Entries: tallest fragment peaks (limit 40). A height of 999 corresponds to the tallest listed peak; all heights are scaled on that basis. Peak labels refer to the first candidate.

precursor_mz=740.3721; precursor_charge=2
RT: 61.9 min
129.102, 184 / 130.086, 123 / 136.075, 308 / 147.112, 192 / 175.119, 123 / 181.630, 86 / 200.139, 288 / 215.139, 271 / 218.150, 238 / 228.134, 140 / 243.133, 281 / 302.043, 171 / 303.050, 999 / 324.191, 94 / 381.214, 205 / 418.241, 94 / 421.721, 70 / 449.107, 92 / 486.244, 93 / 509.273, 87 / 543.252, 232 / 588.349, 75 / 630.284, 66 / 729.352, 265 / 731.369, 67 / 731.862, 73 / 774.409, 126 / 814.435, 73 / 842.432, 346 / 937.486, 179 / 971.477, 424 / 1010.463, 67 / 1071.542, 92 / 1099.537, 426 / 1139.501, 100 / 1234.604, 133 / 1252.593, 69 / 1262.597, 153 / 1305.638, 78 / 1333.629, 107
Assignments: b10 at 1099.54 | b9 at 971.48 | b8 at 842.43 | Y immonium at 136.08 | y2-H2O at 200.14 | internal LE at 243.13 | internal LE-CO at 215.14 | b7 at 729.35 | y2 at 218.15 | b5 at 543.25 | y3 at 381.21 | y1 at 147.11 | y1-H2O at 129.10 | b11 at 1262.60 | a11 at 1234.60 | y1-NH3 at 130.09 | b12 at 1333.63 | b9++ at 486.24 | a10 at 1071.54 | y4 at 509.27 | a12 at 1305.64 | a8 at 814.44 | prec-NH3++ at 731.86 | b8++ at 421.72 | prec-H2O++ at 731.37 | b6 at 630.28
Peptide: GRDVDSVLEQYAK (confident)
PTMs: none | Molecular formula: C63H102N18O23 | Theoretical neutral mass: 1478.7365 Da | Error: -4.6 ppm | Matched intensity: 67% | Cleavages seen: 8 of 12 | Protein: Uridine/cytidine kinase UKL1, chloroplastic (UKL2, Q9LK34) | Position in protein: 209-221 | Observed mass: 1478.730 Da | Order not shown by the fragments: G1-D5

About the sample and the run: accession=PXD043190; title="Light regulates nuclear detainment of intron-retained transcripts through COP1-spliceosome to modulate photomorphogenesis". Taxon: Arabidopsis thaliana. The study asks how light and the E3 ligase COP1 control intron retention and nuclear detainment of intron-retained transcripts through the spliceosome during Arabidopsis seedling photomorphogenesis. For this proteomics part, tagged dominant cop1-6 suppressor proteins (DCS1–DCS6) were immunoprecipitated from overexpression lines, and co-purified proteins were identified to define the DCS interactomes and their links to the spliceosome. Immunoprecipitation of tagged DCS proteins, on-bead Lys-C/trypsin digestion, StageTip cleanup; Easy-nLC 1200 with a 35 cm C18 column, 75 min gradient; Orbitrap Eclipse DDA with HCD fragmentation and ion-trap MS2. Sample conditions: genotype: DCS3 overexpression (HA tag); treatment: immunoprecipitation bait DCS3 (HA tag). The digest was prepared with trypsin. The technique used to fragment the peptides was HCD.